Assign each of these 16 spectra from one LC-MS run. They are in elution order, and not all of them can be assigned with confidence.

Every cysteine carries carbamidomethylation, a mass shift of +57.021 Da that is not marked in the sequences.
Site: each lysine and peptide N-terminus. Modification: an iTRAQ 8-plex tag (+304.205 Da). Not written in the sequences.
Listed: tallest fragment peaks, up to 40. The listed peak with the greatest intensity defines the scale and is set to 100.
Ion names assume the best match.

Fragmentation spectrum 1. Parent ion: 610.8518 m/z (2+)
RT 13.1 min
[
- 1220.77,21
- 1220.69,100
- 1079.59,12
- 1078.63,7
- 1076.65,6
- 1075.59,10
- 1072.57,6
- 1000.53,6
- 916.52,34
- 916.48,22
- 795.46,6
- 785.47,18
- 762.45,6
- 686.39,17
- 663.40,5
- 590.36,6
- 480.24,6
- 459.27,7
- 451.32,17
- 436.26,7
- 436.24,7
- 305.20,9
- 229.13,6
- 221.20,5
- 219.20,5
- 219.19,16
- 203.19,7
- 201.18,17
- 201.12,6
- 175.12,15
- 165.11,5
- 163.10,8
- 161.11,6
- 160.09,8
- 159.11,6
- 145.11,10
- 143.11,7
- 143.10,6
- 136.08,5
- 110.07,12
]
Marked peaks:
y1 +R 175.12
y4 +AVN 459.27
y6 +QV 686.39
y7 +V 785.47
b1 +M 436.26
b4 +VQV 762.45
Likeliest peptide: MVQVAVNR (very likely)

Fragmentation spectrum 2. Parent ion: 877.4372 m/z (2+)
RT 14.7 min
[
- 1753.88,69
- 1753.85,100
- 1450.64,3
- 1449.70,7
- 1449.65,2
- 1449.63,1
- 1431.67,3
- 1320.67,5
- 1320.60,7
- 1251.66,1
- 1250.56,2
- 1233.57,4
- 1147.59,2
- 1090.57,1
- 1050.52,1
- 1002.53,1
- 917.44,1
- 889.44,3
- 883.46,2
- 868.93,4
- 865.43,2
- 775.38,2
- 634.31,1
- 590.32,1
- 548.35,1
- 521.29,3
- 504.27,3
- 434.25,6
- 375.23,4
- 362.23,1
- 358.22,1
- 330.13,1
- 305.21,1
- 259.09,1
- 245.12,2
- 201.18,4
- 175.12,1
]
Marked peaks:
y1 +R 175.12
y4 +ELS 504.27
y7 +AAE 775.38
y8 +N 889.44
y9 +L 1002.53
b1 +E 434.25
b2 +S 521.29
b8 1050.52
y2-NH3 245.12
b3-H2O 590.32
b10-NH3 1233.57
prec-NH3 2+ 868.93
prec 1753.88
intact tag 305.21
Likeliest peptide: ESSGSLNAAEELSR (very likely)

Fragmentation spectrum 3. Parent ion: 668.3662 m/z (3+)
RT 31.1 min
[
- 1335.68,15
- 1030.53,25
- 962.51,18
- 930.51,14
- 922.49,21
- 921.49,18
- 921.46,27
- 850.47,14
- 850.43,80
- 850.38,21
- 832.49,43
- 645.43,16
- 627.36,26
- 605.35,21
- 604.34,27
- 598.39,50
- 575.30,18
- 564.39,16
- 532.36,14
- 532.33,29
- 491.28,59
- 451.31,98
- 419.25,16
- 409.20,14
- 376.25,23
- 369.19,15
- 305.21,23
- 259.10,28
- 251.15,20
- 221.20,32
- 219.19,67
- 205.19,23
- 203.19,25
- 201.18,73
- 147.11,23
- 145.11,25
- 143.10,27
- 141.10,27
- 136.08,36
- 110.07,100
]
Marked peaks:
y2 +FK 598.39
y4 +YA 832.49
b1 +A 376.25
b2 +D 491.28
b5 +LMD 850.43
b6 +A 921.46
immonium H 110.07
Likeliest peptide: ADLMDAHLYAFK (near certain)

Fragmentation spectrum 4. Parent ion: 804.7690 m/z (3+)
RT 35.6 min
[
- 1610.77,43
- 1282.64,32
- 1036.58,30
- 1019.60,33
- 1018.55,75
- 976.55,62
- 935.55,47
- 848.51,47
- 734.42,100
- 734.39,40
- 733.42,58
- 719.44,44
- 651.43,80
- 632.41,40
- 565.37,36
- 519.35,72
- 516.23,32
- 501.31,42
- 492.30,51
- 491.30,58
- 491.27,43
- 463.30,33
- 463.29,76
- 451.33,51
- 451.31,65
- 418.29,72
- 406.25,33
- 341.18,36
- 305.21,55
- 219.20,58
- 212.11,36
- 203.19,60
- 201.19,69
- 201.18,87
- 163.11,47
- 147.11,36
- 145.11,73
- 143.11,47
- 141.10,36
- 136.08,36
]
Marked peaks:
y1 +K 451.31
y2 +N 565.37
y6 976.55
b1 +I 418.29
b2 +T 519.35
b5 +ESI 848.51
y3-NH3 734.42
intact tag 305.21
Likeliest peptide: ITESITFEPNPGAWNK (very likely)

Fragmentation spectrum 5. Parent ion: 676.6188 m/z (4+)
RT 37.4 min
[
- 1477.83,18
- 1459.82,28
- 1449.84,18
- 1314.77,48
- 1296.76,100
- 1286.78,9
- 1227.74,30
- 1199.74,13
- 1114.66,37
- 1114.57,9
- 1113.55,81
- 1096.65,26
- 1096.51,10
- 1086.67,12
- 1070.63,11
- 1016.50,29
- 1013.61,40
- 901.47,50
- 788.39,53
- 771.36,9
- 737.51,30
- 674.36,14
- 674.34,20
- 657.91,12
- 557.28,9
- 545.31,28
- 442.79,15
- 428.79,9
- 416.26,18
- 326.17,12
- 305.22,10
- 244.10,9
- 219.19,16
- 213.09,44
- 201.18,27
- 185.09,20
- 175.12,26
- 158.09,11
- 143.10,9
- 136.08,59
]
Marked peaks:
y1 +R 175.12
y3 +QL 416.26
y4 +E 545.31
y5 +E 674.34
y6 +N 788.39
y7 +L 901.47
y8 +D 1016.50
y9 +P 1113.55
y9 2+ 557.28
b1 +K 737.51
b2 2+ +F 442.79
b3 +E 1013.61
b4 +T 1114.66
b5 +L 1227.74
b6 +S 1314.77
b6 2+ 657.91
b7 +Y 1477.83
y1-NH3 158.09
y6-NH3 771.36
y9-NH3 1096.51
b4-H2O 1096.65
b6-H2O 1296.76
b7-H2O 1459.82
a4 1086.67
a6 1286.78
immonium Y 136.08
Likeliest peptide: KFETLSYLPDLNEEQLR (near certain)

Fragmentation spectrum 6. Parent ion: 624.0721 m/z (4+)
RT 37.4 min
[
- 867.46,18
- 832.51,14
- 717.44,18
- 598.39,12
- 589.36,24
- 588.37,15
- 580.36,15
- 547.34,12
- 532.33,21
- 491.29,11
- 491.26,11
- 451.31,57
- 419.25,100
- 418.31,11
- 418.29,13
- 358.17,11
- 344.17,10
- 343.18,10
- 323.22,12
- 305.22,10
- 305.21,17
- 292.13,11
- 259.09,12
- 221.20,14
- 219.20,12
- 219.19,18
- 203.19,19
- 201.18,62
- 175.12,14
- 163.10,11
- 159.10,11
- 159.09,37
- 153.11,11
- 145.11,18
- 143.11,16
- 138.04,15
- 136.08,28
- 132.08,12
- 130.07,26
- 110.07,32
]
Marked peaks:
y1 +K 451.31
y2 +E 580.36
b1 +N 419.25
b3 +IG 589.36
internal FSG 292.13
immonium W 159.09
Likeliest peptide: NIGQFSGFVWTENEEK (very likely)

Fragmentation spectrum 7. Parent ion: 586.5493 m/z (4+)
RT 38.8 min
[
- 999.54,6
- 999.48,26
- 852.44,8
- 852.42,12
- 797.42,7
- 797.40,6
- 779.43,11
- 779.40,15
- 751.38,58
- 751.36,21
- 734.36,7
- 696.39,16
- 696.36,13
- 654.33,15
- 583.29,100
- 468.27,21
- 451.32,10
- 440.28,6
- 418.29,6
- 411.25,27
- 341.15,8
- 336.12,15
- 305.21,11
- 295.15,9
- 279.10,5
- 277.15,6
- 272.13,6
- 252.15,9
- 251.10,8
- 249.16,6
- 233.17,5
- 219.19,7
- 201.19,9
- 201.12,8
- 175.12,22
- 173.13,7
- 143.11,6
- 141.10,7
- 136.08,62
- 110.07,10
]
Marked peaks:
y1 +R 175.12
y3 +VH 411.25
y6 +AGD 654.33
y7 +P 751.38
y8 +T 852.44
b1 +Y 468.27
b2 +D 583.29
b3 +L 696.39
b4 +T 797.42
y2-NH3 295.15
y7-NH3 734.36
b4-H2O 779.43
a1 440.28
internal TV-CO 173.13
internal TV 201.12
internal DY-CO 251.10
internal YL 277.15
internal DY 279.10
internal GDY 336.12
immonium H 110.07
immonium Y 136.08
Likeliest peptide: YDLTVGDYLFTPAGDVHR (near certain)

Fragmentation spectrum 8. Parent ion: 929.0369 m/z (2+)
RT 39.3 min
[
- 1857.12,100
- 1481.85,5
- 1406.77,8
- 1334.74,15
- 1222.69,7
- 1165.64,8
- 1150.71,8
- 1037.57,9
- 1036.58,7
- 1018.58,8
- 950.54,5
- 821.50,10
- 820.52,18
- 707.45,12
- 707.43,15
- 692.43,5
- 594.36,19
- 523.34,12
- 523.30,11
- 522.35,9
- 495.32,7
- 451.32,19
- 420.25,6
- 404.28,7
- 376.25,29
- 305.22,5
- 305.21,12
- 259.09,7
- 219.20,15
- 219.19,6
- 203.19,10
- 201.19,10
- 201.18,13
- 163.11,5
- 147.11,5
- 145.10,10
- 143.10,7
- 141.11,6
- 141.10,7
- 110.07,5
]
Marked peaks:
y1 +K 451.32
y2 +A 522.35
y5 +EGI 821.50
y6 +E 950.54
y7 +S 1037.57
y11 1481.85
b1 +A 376.25
b3 +FA 594.36
b4 +L 707.43
b5 +L 820.52
b7 +SE 1036.58
b8 +E 1165.64
b11 +GIA 1406.77
b7-H2O 1018.58
a2 495.32
Likeliest peptide: AFALLSEEGIAK (near certain)

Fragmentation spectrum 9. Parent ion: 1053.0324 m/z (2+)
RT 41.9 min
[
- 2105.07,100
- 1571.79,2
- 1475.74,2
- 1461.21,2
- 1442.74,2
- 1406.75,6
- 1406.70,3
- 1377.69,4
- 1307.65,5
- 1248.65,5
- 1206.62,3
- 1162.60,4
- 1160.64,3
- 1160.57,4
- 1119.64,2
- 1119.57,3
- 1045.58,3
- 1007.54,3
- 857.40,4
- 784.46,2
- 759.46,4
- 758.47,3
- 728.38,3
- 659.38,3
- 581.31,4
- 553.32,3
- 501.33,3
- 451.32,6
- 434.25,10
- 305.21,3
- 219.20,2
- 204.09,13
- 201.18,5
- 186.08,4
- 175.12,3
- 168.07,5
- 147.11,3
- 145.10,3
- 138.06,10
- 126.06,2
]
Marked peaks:
y1 +R 175.12
y8 784.46
y12 1248.65
y13 +E 1377.69
b1 +E 434.25
b3 +FF 728.38
a2 553.32
prec 2105.07
intact tag 305.21
Likeliest peptide: EFFEETFSPTIGAAVR (very likely)

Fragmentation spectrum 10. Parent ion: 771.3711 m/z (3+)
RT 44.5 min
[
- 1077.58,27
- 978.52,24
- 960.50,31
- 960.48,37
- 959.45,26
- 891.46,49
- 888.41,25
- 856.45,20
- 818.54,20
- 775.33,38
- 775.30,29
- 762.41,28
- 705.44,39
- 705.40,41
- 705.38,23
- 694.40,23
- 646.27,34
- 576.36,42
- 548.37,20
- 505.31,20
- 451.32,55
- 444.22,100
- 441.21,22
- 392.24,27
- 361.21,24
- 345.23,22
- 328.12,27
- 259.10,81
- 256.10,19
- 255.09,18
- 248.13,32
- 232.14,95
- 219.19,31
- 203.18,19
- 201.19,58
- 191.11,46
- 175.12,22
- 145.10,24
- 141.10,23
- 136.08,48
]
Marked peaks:
y1 +R 175.12
y2 +G 232.14
y4 +PD 444.22
y6 +SD 646.27
y7 +E 775.33
y8 +I 888.41
y9 +A 959.45
b1 +S 392.24
b3 +LA 576.36
b4 +E 705.40
b6 +GE 891.46
b7 +S 978.52
b8 +V 1077.58
b7-H2O 960.50
a3 548.37
Likeliest peptide: SLAEGESVEFAIESDPDGR (near certain)

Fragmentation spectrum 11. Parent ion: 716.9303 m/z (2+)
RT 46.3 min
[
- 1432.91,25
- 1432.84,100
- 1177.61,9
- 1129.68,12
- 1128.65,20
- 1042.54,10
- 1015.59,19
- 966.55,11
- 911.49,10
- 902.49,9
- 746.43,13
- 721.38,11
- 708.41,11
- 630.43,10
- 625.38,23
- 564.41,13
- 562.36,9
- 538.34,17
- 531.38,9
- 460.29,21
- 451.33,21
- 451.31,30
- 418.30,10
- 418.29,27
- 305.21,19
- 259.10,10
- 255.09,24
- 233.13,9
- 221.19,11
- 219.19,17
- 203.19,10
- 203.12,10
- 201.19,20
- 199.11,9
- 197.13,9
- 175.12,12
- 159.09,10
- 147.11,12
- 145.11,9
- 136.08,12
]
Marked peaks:
y1 +R 175.12
y4 +LTA 460.29
y8 902.49
y9 +L 1015.59
b1 +L 418.29
b2 +L 531.38
Likeliest peptide: LLVVEDLTAR (very likely)

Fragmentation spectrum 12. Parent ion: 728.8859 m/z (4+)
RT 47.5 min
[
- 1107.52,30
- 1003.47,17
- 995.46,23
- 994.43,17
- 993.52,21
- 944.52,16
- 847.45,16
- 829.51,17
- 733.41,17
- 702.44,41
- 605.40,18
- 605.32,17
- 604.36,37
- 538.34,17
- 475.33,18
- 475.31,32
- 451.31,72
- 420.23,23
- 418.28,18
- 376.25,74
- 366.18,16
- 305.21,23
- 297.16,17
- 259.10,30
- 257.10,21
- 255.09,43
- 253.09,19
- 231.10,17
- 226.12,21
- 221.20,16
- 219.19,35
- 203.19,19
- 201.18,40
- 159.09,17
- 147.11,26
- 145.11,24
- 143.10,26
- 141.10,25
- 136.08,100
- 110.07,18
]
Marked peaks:
y1 +K 451.31
y4 +HLQ 829.51
b1 +A 376.25
b2 +V 475.31
b3 +E 604.36
b4 +E 733.41
b6 +GG 847.45
b8-H2O 1003.47
immonium Y 136.08
intact tag 305.21
Likeliest peptide: AVEEGGSSYNTLTELIDHLQK (very likely)

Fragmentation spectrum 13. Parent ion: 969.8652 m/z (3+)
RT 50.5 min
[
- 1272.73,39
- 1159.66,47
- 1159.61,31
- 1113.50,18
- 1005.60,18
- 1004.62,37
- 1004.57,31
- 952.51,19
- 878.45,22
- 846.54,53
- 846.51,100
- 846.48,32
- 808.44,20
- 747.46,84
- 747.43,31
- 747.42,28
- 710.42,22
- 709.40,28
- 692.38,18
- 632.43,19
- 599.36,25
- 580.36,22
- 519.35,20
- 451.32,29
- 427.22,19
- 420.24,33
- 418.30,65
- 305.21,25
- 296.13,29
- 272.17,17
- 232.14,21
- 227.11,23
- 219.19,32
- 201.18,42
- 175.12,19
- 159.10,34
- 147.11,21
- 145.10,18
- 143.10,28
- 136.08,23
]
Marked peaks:
y1 +K 451.32
y2 +E 580.36
y3 +E 709.40
b1 +I 418.30
b2 +T 519.35
b3 +L 632.43
b4 +D 747.46
b5 +V 846.51
b8 +PSE 1159.66
b9 +L 1272.73
y3-NH3 692.38
internal PSEL 427.22
intact tag 305.21
Likeliest peptide: ITLDVPSELVALSNM(+15.99)PVVEEK (near certain)

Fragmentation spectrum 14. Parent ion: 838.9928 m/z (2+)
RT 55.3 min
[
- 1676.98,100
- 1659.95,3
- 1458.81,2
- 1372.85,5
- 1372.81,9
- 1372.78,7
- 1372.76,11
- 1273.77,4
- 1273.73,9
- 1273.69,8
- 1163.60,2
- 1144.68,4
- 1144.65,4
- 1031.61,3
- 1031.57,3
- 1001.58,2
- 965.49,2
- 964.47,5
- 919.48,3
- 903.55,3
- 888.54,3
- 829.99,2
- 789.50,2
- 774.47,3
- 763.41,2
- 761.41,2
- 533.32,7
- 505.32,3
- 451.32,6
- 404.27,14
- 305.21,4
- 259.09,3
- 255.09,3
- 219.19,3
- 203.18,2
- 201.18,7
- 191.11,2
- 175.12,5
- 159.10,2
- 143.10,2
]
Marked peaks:
y1 +R 175.12
y6 789.50
y7 +N 903.55
y8 +Q 1031.61
y9 +L 1144.68
y10 +E 1273.73
b1 +V 404.27
b2 +E 533.32
b4 +LQ 774.47
b6 +NL 1001.58
b9-NH3 1372.78
a2 505.32
prec-H2O 2+ 829.99
intact tag 305.21
Likeliest peptide: VELQNLIQFLR (near certain)

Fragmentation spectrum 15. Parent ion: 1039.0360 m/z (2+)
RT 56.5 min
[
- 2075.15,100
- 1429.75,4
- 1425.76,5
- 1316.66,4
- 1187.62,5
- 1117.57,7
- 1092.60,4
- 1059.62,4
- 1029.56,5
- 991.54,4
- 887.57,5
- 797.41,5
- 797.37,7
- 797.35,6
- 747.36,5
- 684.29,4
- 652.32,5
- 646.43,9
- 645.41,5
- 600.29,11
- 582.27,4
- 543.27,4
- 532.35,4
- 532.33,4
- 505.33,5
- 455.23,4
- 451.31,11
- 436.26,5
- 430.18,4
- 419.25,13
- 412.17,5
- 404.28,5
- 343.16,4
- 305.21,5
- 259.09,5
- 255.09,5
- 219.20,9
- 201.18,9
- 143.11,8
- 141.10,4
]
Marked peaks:
y10 1092.60
y13 +FSV 1425.76
b1 +M 436.26
b3 +SE 652.32
Likeliest peptide: MSEFSVTSLALTSMLR (toss-up)

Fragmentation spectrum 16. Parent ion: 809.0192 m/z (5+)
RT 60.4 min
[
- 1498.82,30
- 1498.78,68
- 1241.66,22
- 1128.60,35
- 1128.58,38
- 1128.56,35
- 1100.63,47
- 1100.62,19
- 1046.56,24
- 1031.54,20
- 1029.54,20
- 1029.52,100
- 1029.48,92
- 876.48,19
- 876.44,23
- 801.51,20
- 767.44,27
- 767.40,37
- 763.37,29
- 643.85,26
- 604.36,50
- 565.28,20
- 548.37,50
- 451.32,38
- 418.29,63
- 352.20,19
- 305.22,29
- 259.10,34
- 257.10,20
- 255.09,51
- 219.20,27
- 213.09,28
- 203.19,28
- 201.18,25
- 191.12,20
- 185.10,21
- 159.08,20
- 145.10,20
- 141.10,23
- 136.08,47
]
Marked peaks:
y1 +K 451.32
y2 +P 548.37
b1 +I 418.29
b3 +AD 604.36
b4 +Y 767.44
b6 +FD 1029.52
b7 +V 1128.58
b8 +I 1241.66
y14-H2O 2+ 876.48
immonium Y 136.08
Likeliest peptide: IADYFDVIAGTSTGGLIAAMLGAPDDNATNPRPK (toss-up); else IADYFDVIAGTSTGGLITAMLGAPDANANNPRPK with an M+1 precursor (long shot)

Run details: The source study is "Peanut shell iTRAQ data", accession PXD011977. The specimen is from Arachis hypogaea. Sample details: run type: fraction series; material: shell; extract: high-pH reversed-phase peptide fraction; itraq channels: mixed treatment conditions. Cleaved with trypsin. Spectra were acquired on TripleTOF 5600.